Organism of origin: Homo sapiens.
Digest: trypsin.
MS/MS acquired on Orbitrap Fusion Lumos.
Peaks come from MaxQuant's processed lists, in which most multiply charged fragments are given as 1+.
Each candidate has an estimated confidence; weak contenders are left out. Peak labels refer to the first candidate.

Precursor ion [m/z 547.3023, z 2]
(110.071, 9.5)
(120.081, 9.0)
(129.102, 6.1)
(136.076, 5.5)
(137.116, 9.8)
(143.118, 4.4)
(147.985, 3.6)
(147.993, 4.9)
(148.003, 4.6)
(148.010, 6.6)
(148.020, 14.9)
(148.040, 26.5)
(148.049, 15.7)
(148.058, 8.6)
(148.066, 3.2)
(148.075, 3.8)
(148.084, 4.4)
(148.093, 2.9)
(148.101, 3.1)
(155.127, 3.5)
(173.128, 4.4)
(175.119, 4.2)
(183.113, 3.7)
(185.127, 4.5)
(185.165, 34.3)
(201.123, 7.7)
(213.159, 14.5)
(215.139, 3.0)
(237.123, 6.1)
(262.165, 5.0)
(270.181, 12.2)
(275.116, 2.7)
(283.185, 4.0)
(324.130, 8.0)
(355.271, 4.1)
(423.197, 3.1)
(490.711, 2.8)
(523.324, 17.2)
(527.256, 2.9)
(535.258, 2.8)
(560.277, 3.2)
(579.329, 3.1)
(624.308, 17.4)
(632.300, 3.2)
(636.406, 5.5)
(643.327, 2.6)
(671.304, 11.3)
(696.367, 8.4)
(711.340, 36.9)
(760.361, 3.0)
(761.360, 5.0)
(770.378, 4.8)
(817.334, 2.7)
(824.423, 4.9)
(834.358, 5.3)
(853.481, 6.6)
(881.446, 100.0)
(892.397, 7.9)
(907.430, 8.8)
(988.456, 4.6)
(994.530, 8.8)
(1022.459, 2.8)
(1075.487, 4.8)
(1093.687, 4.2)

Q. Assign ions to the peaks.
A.
y1 +K[Label:13C(6)15N(2)]	155.127
y2 +Q	283.185
y4 +DE	527.256
y5 +P	624.308
y6 +S	711.340
y7 +I	824.423
y8 +G	881.446
y9 +L	994.530
b2 +VL	213.159
b3 +G	270.181
y1-H2O	137.116
a2	185.165
internal IS-CO	173.128
internal IS-H2O	183.113
internal IS	201.123

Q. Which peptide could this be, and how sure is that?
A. VLGISPDEQK[Label:13C(6)15N(2)]
Confidence: 99%